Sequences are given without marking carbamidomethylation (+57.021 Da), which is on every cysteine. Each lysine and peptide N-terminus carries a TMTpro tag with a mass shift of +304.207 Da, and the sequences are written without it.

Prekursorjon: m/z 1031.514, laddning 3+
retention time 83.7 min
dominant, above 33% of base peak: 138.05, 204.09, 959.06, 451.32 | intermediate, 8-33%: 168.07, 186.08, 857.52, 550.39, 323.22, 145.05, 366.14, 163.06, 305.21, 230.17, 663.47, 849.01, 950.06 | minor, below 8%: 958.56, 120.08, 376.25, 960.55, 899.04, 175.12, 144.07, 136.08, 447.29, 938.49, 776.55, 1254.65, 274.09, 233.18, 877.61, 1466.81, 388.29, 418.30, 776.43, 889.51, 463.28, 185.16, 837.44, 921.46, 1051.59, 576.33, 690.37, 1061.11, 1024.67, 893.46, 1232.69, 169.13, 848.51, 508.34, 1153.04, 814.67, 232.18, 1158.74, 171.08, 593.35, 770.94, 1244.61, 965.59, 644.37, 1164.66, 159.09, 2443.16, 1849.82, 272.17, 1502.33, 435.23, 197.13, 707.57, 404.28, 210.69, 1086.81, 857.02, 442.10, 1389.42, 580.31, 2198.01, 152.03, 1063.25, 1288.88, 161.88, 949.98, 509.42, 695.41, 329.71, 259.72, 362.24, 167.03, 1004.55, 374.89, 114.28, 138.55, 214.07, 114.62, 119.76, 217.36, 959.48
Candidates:
* AAEN(HexNAc2Hex6)FTLLVK - 0.90
Modified residues: an N-glycan of composition HexNAc2Hex6 on N4
Monoisotopic mass: 3091.5079 Da
Matched intensity: 64%
Protein: P2X purinoceptor 4 (P2RX4, Q99571)
Location: 181-190
Protein's organism: Homo sapiens
Observed mass: 3091.520 Da
Stretches of unproven order: none
Annotation:
* 120.08 = imm F
* 138.05 = ox HexNAc fragment
* 144.07 = ox HexNAc fragment
* 168.07 = ox HexNAc-2H2O
* 186.08 = ox HexNAc-H2O
* 204.09 = ox HexNAc
* 305.21 = whole tag
* 366.14 = ox HexHexNAc
* 376.25 = b1
* 447.29 = b2
* 451.32 = y1
* 550.39 = y2
* 576.33 = b3
* 663.47 = y3
* 690.37 = b4
* 776.55 = y4
* 837.44 = b5
* 857.52 = Y0++
* 877.61 = y5
* 921.46 = b6-NH3
* 938.49 = b6
* 959.06 = Y1++
* 1024.67 = y6
* 1164.66 = b8

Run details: Sample organism: Homo sapiens. enzyme=trypsin. Instrument: Orbitrap Exploris 480; fragmentation: HCD.